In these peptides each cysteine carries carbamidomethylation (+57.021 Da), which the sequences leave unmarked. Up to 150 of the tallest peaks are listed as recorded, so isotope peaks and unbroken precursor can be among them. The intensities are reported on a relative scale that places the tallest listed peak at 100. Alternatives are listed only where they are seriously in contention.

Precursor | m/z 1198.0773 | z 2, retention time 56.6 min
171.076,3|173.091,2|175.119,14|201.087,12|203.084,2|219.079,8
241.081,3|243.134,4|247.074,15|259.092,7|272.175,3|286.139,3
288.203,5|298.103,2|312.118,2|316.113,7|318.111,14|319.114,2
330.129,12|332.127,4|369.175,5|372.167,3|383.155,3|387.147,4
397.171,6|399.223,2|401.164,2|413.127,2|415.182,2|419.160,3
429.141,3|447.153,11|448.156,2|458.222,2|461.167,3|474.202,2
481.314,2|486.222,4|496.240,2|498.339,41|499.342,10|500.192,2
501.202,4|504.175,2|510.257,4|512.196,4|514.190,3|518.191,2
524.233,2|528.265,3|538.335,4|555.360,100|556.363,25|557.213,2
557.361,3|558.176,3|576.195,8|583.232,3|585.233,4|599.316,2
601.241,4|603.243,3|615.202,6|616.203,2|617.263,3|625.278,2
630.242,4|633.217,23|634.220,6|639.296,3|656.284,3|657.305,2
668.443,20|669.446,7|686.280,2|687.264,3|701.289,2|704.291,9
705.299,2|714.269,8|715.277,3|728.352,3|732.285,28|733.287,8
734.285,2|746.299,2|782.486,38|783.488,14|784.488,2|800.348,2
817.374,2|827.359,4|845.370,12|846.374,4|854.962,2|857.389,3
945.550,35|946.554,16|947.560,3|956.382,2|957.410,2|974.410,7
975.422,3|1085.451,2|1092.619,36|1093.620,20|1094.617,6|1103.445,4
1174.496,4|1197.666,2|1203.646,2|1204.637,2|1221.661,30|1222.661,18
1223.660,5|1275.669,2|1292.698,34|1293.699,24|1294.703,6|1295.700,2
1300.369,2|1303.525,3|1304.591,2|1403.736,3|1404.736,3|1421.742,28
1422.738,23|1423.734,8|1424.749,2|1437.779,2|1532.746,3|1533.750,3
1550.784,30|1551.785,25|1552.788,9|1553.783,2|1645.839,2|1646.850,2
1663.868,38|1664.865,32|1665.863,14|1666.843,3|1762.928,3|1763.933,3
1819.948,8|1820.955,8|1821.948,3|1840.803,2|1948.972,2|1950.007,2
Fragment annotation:
m/z 173.09: internal AE-28
m/z 175.12: y1
m/z 201.09: internal AE
m/z 203.08: internal MA
m/z 219.08: a2
m/z 241.08: internal EE-18
m/z 243.13: internal LE
m/z 247.07: b2
m/z 259.09: internal EE
m/z 286.14: internal EGV
m/z 288.20: y2
m/z 298.10: internal EEG-18
m/z 312.12: internal AEE-18
m/z 316.11: internal EEG
m/z 318.11: b3
m/z 319.11: b3 M+1
m/z 330.13: internal AEE
m/z 332.13: internal MAE
m/z 387.15: internal AEEG
m/z 399.22: internal EGVL
m/z 415.18: internal EEGV
m/z 419.16: a4
m/z 429.14: b4-18
m/z 447.15: b4
m/z 448.16: b4 M+1
m/z 461.17: internal MAEE
m/z 481.31: y4-17
m/z 498.34: y4
m/z 499.34: y4 M+1
m/z 538.34: y5-17
m/z 555.36: y5
m/z 556.36: y5 M+1
m/z 557.36: y5 M+2
m/z 576.20: b5
m/z 615.20: b6-18
m/z 616.20: b6-18 M+1
m/z 633.22: b6
m/z 634.22: b6 M+1
m/z 668.44: y6
m/z 669.45: y6 M+1
m/z 704.29: a7
m/z 705.30: a7 M+1
m/z 714.27: b7-18
m/z 715.28: b7-18 M+1
m/z 732.29: b7
m/z 733.29: b7 M+1
m/z 734.29: b7 M+2
m/z 782.49: y7
m/z 783.49: y7 M+1
m/z 784.49: y7 M+2
m/z 817.37: a8
m/z 827.36: b8-18
m/z 845.37: b8
m/z 846.37: b8 M+1
m/z 945.55: y8
m/z 946.55: y8 M+1
m/z 947.56: y8 M+2
m/z 974.41: b9
m/z 975.42: b9 M+1
m/z 1085.45: b10-18
m/z 1092.62: y9
m/z 1093.62: y9 M+1
m/z 1094.62: y9 M+2
m/z 1103.45: b10
m/z 1174.50: b11
m/z 1203.65: y10-18
m/z 1204.64: y10-17
m/z 1221.66: y10
m/z 1222.66: y10 M+1
m/z 1223.66: y10 M+2
m/z 1275.67: y11-17
m/z 1292.70: y11
m/z 1293.70: y11 M+1
m/z 1294.70: y11 M+2
m/z 1295.70: y11 M+3
m/z 1303.53: b12
m/z 1403.74: y12-18
m/z 1404.74: y12-18 M+1
m/z 1421.74: y12
m/z 1422.74: y12 M+1
m/z 1423.73: y12 M+2
m/z 1424.75: y12 M+3
m/z 1550.78: y13
m/z 1551.79: y13 M+1
m/z 1552.79: y13 M+2
m/z 1553.78: y13 M+3
m/z 1663.87: y14
m/z 1664.87: y14 M+1
m/z 1665.86: y14 M+2
m/z 1762.93: y15
m/z 1763.93: y15 M+1
m/z 1819.95: y16
m/z 1820.96: y16 M+1
m/z 1821.95: y16 M+2
m/z 1840.80: b16
Proposed sequence: DMAEEGVLEEAEFYNIGPLIR (confidence 99%)
PTMs: none | Molecular formula: C106H163N25O36S | Calculated monoisotopic mass: 2394.1413 Da | Intensity explained: 88% | Source protein: BTB/POZ domain-containing protein KCTD17 (KCTD17, Q8N5Z5) | Protein positions: 95-115 | Neutral mass: 2394.140 Da | Stretches of unproven order: D1-M2, P18-L19

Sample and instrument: The sample under study is from Homo sapiens. Proteins were proteolysed with trypsin. Fragmentation technique: HCD.